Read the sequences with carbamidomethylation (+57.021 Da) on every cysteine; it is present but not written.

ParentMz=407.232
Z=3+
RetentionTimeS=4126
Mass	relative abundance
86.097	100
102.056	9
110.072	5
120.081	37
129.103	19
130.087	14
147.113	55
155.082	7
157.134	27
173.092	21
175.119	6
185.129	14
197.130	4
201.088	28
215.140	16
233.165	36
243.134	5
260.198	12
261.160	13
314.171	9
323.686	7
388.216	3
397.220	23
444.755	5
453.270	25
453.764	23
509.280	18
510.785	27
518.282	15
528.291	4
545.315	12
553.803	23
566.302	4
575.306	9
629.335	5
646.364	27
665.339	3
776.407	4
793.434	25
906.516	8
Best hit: LAELFTNQRK
P(correct): 0.99
Other contenders: n/a
Chemical formula: C54H90N16O16; Theoretical neutral mass: 1218.6721 Da; Intensity explained: 86%; From protein: Liver carboxylesterase 1 (Ces1, Q8VCC2); Protein positions: 97-106; Precursor neutral mass: 1218.674 Da; Order not fixed by the main ion series: N7-R9
Fragment assignments:
147.113 y1
545.315 y4
646.364 y5
323.686 y5^2
793.434 y6
397.220 y6^2
906.516 y7
453.764 y7^2
518.282 y8^2
553.803 y9^2
185.129 b2
314.171 b3
129.103 y1-18
130.087 y1-17
528.291 y4-17
629.335 y5-17
776.407 y6-17
388.216 y6-18^2
444.755 y7-18^2
509.280 y8-18^2
157.134 a2
173.092 internal AE-28
201.088 internal AE
215.140 internal EL-28
233.165 internal LF-28
243.134 internal EL
261.160 internal LF
86.097 imm(L/I)
102.056 imm(E)
120.081 imm(F)

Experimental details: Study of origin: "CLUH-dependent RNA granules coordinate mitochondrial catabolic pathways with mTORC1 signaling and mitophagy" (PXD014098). Sample species: Mus musculus. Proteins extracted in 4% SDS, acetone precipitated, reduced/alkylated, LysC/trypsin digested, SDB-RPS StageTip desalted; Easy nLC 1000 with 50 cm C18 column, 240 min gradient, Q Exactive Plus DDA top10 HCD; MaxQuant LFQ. The sample: material: primary hepatocytes; genotype: liver-specific Cluh knockout. Proteolysis was carried out with trypsin. MS2 fragmentation method: HCD.